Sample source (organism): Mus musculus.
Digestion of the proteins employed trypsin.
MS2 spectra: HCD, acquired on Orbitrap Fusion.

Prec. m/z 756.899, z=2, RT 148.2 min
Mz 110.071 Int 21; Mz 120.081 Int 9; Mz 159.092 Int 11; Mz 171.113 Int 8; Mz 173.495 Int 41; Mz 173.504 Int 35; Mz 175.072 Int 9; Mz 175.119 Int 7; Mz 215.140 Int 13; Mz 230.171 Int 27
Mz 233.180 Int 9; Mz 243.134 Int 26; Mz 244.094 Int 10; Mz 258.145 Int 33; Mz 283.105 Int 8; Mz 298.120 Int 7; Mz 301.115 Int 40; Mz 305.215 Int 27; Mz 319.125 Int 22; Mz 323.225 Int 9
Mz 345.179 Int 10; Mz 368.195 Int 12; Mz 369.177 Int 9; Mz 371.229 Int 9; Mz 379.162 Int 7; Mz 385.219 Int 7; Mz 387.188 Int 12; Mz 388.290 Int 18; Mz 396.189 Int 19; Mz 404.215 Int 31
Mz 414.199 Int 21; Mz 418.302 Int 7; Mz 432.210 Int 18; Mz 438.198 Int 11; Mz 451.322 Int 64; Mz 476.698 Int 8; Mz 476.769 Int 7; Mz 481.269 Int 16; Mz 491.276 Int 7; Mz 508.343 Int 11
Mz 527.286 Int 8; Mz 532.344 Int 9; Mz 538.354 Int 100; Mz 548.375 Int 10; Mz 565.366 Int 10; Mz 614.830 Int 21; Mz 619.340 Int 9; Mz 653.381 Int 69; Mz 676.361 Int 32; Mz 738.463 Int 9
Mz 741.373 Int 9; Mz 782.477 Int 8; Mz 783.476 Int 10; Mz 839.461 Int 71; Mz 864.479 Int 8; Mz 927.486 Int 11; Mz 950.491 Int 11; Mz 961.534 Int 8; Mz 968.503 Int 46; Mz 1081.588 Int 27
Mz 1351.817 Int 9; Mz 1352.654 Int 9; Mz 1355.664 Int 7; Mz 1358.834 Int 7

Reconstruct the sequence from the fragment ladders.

The precursor, m/z 756.899 with charge state 2+, has neutral mass 1511.783 Da.

From a start of water plus a proton (19.018), the y ions read from the C-terminal end:
y1 451.322: +432.304 = K(+304.21)
y2 538.354: +87.032 = S
y3 653.381: +115.027 = D
y4 839.461: +186.080 = W
y5 968.503: +129.042 = E
y6 1081.588: +113.085 = L/I
End of the y ladder to MH+: 431.20 = unidentified residues

b series, N-terminal residue first, counted from a proton (1.007):
b2 175.072: +174.065 = a mass that would fit S + S
b4 319.125: +144.053 = tentatively G + S, order unknown
b5 432.210: +113.085 = L/I

These steps get as far as [gap 174.065][gap 144.053]LLEWDSK[TMTpro], leaving the gaps open. L stands for leucine or isoleucine, which have the same mass.

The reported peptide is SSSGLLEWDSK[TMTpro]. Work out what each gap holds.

174.065 Da is SS, whose residues add up to 174.064.
144.053 Da is SG, whose residues add up to 144.053.
The whole peptide comes to 1511.779 Da, against 1511.783 measured.

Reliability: 0.99
Peaks accounted for:
imm W	159.092
internal GL	171.113
b2	175.072
internal LE-CO	215.140
internal LE	243.134
b3-H2O	244.094
internal SGL	258.145
b4-H2O	301.115
cleaved tag	305.215
b4	319.125
internal SSGL	345.179
internal SGLL	371.229
a5	404.215
b5-H2O	414.199
b5	432.210
y1	451.322
b6-H2O	527.286
y2	538.354
y3	653.381
y4	839.461
y5-H2O	950.491
y5	968.503
y6	1081.588